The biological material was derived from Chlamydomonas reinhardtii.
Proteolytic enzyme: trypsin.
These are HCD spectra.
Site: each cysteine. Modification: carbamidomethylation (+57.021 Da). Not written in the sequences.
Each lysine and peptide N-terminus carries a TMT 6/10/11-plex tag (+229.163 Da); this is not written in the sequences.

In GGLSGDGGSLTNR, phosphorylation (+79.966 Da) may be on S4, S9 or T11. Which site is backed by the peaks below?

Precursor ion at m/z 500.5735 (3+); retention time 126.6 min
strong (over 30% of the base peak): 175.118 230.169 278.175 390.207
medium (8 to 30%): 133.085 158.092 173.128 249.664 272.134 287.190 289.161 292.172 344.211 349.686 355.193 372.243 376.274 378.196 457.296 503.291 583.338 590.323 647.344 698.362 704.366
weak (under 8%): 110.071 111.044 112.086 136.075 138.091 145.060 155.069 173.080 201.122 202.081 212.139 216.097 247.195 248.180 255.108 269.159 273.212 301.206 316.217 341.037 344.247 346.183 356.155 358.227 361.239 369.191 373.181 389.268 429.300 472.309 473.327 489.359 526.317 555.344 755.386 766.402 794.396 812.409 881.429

The peptide is GGLS(+79.97)GDGGSLTNR; the site is S4. Modification at S4 explains y5 at 590.323, y6 at 647.344 and y7 at 704.366; modification at S9 does not. y3 at 390.207, y4 at 503.291 and y7 at 704.366 will fit S4 but will not fit T11.

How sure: 0.99
Ion assignments: 175.118 [y1 +R] | 289.161 [y2 +N] | 390.207 [y3 +T] | 503.291 [y4 +L] | 590.323 [y5 +S] | 647.344 [y6 +G] | 704.366 [y7 +G] | 287.190 [b1 +G] | 344.211 [b2 +G] | 457.296 [b3 +L] | 158.092 [y1-NH3] | 272.134 [y2-NH3] | 373.181 [y3-NH3] | 526.317 [b4-H3PO4] | 583.338 [b5-H3PO4] | 698.362 [b6-H3PO4] | 755.386 [b7-H3PO4] | 812.409 [b8-H3PO4] | 316.217 [a2] | 429.300 [a3] | 145.060 [internal GS] | 173.128 [internal SL-CO] | 201.122 [internal SL] | 202.081 [internal GGS] | 216.097 [internal TN] | 112.086 [R-NH3 immonium] | 230.169 [intact tag]